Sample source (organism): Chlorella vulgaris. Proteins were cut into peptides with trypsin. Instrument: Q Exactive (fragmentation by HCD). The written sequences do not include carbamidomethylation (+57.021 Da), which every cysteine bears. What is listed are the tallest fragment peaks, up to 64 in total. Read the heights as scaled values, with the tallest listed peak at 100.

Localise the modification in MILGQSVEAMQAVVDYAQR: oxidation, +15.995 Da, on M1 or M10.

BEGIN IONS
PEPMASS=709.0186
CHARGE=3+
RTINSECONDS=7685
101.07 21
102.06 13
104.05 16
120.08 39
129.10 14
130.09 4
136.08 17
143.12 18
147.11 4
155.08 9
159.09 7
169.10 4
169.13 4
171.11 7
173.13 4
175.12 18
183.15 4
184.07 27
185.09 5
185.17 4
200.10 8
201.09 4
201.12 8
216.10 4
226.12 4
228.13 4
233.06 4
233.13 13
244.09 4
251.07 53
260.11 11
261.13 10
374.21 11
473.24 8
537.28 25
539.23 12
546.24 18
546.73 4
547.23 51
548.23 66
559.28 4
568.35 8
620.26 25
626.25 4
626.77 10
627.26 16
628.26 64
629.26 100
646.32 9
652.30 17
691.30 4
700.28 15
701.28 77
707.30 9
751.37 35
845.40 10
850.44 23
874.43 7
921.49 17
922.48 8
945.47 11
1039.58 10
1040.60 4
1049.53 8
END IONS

The site is M1: M[+15.9949]ILGQSVEAMQAVVDYAQR. Checked against b2 at 261.13, b6 at 646.32 and b9 at 945.47: M1 fits, no fit for M10.

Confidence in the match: 99%
Labelled peaks: 175.12 (y1); 537.28 (y4); 652.30 (y5); 751.37 (y6); 850.44 (y7); 921.49 (y8); 1049.53 (y9); 261.13 (b2); 374.21 (b3); 646.32 (b6); 874.43 (b8); 945.47 (b9); 233.13 (a2); 101.07 (immonium Q); 102.06 (immonium E); 104.05 (immonium M); 136.08 (immonium Y)